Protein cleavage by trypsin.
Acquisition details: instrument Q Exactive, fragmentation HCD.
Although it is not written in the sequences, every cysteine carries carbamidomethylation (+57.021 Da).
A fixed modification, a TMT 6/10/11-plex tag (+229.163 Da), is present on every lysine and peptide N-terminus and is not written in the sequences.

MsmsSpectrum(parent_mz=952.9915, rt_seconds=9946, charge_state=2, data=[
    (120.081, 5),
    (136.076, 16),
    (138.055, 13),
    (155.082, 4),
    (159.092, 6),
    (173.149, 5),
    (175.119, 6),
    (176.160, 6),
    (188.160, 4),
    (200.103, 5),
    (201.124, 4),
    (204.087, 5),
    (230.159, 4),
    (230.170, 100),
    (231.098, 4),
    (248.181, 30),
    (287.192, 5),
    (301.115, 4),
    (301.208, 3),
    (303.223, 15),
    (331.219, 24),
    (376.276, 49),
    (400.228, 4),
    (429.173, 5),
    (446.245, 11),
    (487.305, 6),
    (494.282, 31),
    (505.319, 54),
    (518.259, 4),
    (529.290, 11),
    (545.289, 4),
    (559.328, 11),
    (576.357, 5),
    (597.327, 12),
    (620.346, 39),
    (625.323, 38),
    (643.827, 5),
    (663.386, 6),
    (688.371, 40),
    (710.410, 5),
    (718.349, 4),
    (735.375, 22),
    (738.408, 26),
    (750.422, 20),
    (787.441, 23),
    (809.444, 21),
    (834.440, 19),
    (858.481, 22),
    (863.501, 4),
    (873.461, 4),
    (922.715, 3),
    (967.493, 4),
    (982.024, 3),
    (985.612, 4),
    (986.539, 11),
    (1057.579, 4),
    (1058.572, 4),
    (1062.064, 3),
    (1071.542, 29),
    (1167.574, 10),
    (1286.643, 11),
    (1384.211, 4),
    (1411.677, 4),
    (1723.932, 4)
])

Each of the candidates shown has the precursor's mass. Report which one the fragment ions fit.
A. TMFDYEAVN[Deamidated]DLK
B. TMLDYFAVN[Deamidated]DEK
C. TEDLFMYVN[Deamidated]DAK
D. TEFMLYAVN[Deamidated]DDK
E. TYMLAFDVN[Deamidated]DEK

Selected: E, TYMLAFDVN[Deamidated]DEK.

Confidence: 0.99
Explained peaks:
230.170: tag ion
505.319: y2+
376.276: y1+
620.346: y3+
625.323: b3+
494.282: b2+
1071.542: b7+
738.408: b4+
331.219: b1+
735.375: y4+
809.444: b5+
834.440: y5+
136.076: imm Y
303.223: a1+
597.327: a3+
1167.574: y8+
487.305: y2-H2O+
120.081: imm F
710.410: a4+
718.349: y4-NH3+